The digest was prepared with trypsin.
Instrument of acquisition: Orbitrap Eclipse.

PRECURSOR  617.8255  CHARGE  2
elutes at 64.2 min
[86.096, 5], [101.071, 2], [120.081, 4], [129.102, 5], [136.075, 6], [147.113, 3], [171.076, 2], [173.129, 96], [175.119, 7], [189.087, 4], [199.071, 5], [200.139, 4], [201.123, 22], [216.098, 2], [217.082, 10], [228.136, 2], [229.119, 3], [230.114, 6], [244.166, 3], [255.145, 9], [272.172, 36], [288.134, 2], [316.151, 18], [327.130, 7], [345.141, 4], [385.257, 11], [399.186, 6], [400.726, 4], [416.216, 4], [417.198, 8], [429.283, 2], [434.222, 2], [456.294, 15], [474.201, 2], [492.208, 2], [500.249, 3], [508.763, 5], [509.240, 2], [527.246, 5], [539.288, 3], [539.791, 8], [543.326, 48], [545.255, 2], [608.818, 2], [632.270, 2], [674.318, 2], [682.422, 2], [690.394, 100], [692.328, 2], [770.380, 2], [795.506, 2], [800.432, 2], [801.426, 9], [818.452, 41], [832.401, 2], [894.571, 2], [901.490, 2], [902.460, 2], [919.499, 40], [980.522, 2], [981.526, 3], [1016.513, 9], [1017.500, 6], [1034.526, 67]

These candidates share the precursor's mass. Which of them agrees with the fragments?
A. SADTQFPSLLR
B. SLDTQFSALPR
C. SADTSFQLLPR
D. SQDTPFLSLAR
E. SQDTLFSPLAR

B

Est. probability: 0.99
Peak assignments: [(175.12, "y1"), (272.17, "y2"), (385.26, "y3"), (456.29, "y4"), (543.33, "y5"), (690.39, "y6"), (818.45, "y7"), (919.50, "y8"), (1034.53, "y9"), (201.12, "b2"), (316.15, "b3"), (417.20, "b4"), (545.26, "b5"), (692.33, "b6"), (255.15, "y2-NH3"), (801.43, "y7-NH3"), (400.73, "y7-H2O(2+)"), (901.49, "y8-H2O"), (1016.51, "y9-H2O"), (1017.50, "y9-NH3"), (508.76, "y9-H2O(2+)"), (399.19, "b4-H2O"), (527.25, "b5-H2O"), (674.32, "b6-H2O"), (173.13, "a2"), (608.82, "precursor-H2O(2+)"), (189.09, "int. DT-CO"), (199.07, "int. DT-H2O"), (217.08, "int. DT"), (229.12, "int. LD"), (230.11, "int. TQ"), (327.13, "int. DTQ-H2O"), (345.14, "int. DTQ"), (492.21, "int. DTQF"), (86.10, "immonium L/I"), (101.07, "immonium Q"), (120.08, "immonium F")]